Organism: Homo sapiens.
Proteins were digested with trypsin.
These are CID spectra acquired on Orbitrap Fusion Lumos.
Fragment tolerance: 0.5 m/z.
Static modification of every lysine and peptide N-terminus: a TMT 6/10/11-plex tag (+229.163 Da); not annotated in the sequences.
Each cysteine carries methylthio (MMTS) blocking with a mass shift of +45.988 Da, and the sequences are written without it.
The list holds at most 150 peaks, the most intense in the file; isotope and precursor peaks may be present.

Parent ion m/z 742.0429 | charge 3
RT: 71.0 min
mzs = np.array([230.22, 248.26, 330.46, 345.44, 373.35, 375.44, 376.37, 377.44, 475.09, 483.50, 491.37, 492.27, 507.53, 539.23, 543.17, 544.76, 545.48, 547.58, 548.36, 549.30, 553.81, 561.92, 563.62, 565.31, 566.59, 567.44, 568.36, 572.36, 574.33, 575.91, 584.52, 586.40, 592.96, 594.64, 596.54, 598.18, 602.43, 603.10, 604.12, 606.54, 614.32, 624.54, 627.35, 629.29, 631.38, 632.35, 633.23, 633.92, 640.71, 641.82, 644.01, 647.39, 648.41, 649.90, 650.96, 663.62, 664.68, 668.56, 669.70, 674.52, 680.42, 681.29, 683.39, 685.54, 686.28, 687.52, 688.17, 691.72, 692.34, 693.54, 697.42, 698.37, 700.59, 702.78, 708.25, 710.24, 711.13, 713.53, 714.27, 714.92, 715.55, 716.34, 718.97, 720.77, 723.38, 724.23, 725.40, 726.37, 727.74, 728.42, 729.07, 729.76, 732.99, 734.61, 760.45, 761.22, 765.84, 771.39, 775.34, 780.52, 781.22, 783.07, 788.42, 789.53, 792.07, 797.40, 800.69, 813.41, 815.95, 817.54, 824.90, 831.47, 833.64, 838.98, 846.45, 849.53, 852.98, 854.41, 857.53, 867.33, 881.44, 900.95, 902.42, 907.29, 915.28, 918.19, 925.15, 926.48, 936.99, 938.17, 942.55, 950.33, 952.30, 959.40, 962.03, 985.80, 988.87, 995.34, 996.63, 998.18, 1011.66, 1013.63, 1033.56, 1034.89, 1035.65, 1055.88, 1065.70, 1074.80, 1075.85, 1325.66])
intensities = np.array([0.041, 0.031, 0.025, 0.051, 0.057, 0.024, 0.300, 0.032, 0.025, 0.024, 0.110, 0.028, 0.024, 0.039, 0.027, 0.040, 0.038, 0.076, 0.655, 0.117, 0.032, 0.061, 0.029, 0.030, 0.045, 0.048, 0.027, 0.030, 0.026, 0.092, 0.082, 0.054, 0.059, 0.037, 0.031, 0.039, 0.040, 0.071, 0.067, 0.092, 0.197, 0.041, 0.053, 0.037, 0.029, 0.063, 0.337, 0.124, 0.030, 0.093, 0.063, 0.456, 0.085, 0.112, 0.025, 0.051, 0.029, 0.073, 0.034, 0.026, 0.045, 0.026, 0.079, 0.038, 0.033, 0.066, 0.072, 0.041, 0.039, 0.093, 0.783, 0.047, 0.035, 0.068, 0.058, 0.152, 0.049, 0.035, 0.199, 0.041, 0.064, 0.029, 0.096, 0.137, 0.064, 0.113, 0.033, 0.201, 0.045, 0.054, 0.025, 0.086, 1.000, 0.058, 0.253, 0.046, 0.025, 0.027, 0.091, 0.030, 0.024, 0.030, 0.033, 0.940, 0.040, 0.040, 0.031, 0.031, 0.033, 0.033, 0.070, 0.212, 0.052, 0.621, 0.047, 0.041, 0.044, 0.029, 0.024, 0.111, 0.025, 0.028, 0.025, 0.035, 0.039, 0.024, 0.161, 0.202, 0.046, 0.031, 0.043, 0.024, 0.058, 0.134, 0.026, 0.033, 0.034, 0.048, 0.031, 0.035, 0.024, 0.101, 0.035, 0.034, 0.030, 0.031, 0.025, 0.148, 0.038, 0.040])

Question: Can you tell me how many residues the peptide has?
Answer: Its length is 16 residues.

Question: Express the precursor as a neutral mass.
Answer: 2223.107 Da, i.e. (m/z − 1.00728) × 3.

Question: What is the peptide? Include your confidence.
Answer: CIAYAESHDQALVGDK
ID confidence: 99%

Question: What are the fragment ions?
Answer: y1 at 376.37 | y2 at 491.37 | y3 at 548.36 | y4 at 647.39 | y5 at 760.45 | y9++ at 606.54 | y10++ at 649.90 | y11++ at 714.27 | b4 at 726.37 | b5 at 797.40 | b6 at 926.48 | b7 at 1013.63 | b8++ at 575.91 | b9++ at 633.23 | b10++ at 697.42 | b11++ at 732.99 | b12++ at 789.53 | b13++ at 838.98 | b15++ at 925.15 | y6 or y13++ at 831.47 | b14++ or y14++ at 867.33 | y1 iso1 at 377.44 | y3 iso1 at 549.30 | y4 iso1 at 648.41

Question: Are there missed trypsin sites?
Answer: No.

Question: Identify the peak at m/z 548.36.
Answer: The ion y3 gives the peak at m/z 548.36; it corresponds to the last 3 residues (GDK), charge 1+.